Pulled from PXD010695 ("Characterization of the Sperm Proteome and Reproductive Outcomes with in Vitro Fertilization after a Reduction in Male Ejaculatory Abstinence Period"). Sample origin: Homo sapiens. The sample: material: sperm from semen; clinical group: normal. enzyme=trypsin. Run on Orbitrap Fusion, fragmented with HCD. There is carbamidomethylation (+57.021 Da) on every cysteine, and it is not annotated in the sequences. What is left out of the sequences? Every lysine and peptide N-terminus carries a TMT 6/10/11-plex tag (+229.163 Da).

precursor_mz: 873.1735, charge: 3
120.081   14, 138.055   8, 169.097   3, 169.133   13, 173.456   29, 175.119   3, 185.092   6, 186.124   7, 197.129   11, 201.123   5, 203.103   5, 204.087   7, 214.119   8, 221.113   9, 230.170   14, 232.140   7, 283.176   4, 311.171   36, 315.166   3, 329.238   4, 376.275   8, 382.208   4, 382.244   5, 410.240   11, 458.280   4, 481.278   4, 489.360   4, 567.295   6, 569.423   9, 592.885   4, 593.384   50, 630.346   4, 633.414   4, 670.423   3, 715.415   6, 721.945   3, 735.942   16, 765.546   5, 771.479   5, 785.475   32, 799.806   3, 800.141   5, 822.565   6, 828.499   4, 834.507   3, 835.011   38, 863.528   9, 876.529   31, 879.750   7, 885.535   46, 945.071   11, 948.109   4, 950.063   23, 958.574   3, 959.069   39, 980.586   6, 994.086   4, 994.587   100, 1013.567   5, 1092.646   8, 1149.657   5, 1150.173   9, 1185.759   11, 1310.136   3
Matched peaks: y2 (221.11) | y6 (630.35) | b1 (329.24) | b2 (458.28) | b5 (715.42) | b6 (828.50) | b7 (1185.76) | b7^2 (593.38) | b9^2 (670.42) | b10^2 (735.94) | b11^2 (785.48) | b12^2 (835.01) | b13^2 (885.54) | b14^2 (959.07) | b15^2 (994.59) | b17^2 (1092.65) | b18^2 (1149.66) | y2-H2O (203.10) | b13-H2O^2 (876.53) | b14-H2O^2 (950.06) | int(AP) (169.10) | int(PV-CO) (169.13) | int(VN-CO) (186.12) | int(PV) (197.13) | int(VT) (201.12) | int(VN) (214.12) | int(PVN) (311.17) | int(NVT) (315.17) | int(APVN) (382.21) | int(PVNV) (410.24) | F immonium (120.08) | tag ion (230.17)
Candidate peptides:
1. VETGVLKPGMVVTFAPVNVTT [very strong, 99%]
Modified residues: only the fixed ones
Chemical formula: C114[13C]8H203N25[15N]2O33S
Calculated mass: 2616.4966 Da
Share of listed intensity explained: 74%
Bonds covered: 15 of 20
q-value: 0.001
Measured neutral mass: 2616.499 Da
Cleavage: one end was not made by the enzyme
Stretches of unproven order: T3-V5, P8-G9, P16-V17